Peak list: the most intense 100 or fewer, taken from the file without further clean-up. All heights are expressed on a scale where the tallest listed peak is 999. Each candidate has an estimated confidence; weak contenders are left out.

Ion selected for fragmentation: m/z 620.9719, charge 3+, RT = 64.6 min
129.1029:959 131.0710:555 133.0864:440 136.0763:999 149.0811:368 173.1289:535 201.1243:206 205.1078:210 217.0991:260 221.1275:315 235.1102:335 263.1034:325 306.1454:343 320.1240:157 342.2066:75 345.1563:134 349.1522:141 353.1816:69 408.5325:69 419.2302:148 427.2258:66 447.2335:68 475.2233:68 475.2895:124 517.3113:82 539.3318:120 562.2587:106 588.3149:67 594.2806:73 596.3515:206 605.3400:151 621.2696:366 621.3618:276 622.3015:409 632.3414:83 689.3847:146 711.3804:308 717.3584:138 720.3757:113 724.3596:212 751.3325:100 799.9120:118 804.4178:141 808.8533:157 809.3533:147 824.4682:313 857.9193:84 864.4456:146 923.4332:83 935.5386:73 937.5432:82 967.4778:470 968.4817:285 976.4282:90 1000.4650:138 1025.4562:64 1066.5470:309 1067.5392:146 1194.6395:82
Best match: FDGAEFKVYDDVTNIK - firm
Modified residues: none; Elemental formula: C85H125N19O28; Error: -0.1 ppm; Intensity explained: 35%; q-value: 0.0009; Protein match: Serine/arginine-rich splicing factor 4 (PF3D7_1022400, Q8IJI0); Neutral mass: 1859.894 Da
Assigned peaks: 129.1029: y1-H2O | 136.0763: imm Y | 235.1102: a2 | 263.1034: b2 | 320.1240: b3 | 475.2895: y4 | 689.3847: y6 | 799.9120: y14^2 | 804.4178: y7 | 967.4778: y8 | 968.4817: y8 M+1 | 1066.5470: y9 | 1194.6395: y10

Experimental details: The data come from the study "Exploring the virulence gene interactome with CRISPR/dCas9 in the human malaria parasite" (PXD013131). The biological material was derived from Plasmodium falciparum 3D7. The digest was prepared with trypsin. The mass spectrometer used was Q Exactive HF-X, with HCD as the fragmentation method.